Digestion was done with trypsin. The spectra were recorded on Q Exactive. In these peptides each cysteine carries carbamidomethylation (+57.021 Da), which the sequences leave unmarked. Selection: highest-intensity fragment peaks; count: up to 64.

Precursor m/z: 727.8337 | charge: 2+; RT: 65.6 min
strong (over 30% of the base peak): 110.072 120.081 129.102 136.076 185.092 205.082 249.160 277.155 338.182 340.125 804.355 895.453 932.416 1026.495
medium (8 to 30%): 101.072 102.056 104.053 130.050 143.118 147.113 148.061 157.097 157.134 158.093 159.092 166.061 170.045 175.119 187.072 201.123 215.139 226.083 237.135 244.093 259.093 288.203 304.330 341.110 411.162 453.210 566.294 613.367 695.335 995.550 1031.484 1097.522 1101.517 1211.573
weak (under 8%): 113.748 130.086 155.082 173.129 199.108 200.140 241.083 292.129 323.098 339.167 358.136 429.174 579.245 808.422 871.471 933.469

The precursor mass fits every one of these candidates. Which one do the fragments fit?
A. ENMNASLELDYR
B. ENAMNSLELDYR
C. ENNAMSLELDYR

C; ENNAMSLELDYR. b and y ions that find a matching peak: 9 for A, 9 for B and 13 for C.

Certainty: 99%
Peak labels: 102.056 -> a1; 104.053 -> imm(M); 136.076 -> imm(Y); 158.093 -> y1-NH3; 173.129 -> int(SL-CO); 175.119 -> y1; 201.123 -> int(SL); 226.083 -> b2-H2O; 244.093 -> b2; 338.182 -> y2; 340.125 -> b3-H2O; 341.110 -> b3-NH3; 358.136 -> b3; 411.162 -> b4-H2O; 429.174 -> b4; 453.210 -> y3; 566.294 -> y4; 695.335 -> y5; 808.422 -> y6; 895.453 -> y7; 1026.495 -> y8; 1097.522 -> y9; 1211.573 -> y10